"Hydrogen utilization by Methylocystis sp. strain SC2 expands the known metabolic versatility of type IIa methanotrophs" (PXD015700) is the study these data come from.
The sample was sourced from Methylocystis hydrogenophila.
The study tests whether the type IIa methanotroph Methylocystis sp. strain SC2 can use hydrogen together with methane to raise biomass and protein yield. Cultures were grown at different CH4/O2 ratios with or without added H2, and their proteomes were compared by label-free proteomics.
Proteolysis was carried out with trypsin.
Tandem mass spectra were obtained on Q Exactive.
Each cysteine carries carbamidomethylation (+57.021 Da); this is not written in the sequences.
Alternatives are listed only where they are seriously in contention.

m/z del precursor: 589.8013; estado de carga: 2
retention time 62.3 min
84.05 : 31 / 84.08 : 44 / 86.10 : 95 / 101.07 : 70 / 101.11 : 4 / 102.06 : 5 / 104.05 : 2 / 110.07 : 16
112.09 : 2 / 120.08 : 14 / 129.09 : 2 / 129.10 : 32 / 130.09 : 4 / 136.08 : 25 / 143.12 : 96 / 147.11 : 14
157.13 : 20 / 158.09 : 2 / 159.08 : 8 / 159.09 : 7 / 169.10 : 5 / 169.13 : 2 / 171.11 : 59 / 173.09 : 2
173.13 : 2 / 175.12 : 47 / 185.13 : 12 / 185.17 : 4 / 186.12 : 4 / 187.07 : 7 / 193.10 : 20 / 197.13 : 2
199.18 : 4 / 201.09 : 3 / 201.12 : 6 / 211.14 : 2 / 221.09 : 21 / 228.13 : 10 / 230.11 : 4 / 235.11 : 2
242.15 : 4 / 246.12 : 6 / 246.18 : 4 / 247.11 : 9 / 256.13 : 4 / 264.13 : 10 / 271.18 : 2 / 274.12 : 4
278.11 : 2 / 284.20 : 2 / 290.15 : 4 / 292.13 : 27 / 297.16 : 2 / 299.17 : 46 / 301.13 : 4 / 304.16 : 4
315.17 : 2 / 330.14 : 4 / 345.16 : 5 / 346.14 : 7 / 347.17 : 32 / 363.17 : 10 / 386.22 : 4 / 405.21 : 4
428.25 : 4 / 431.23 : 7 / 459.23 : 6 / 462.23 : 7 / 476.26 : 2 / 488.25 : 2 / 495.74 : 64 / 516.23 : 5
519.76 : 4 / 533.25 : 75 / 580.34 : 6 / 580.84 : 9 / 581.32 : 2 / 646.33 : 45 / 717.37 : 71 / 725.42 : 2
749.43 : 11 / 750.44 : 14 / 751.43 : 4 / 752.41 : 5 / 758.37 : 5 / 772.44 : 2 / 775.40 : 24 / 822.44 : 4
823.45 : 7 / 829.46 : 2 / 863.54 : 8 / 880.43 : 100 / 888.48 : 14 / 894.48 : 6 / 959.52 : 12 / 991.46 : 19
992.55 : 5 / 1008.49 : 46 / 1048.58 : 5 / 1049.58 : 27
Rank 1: AVQYALWGDR
Chance of being right: 0.50
Alternative assignments: AVQYAIWGDR (confidence 0.50)
Precursor neutral mass: 1177.588 Da
Fragment matches, assuming the first:
* 84.05 = immonium Q-NH3
* 86.10 = immonium L/I
* 101.07 = immonium Q
* 112.09 = immonium R-NH3
* 136.08 = immonium Y
* 143.12 = a2
* 157.13 = int(AL-CO)
* 158.09 = y1-NH3
* 159.09 = immonium W
* 171.11 = b2
* 175.12 = y1
* 185.13 = int(AL)
* 228.13 = int(VQ)
* 235.11 = int(YA)
* 264.13 = int(QY-CO)
* 271.18 = a3
* 290.15 = y2
* 292.13 = int(QY)
* 299.17 = b3
* 330.14 = y3-NH3
* 347.17 = y3
* 363.17 = int(QYA)
* 462.23 = b4
* 495.74 = y8-H2O^2
* 516.23 = y4-NH3
* 533.25 = y4
* 646.33 = y5
* 717.37 = y6
* 880.43 = y7
* 991.46 = y8-NH3
* 1008.49 = y8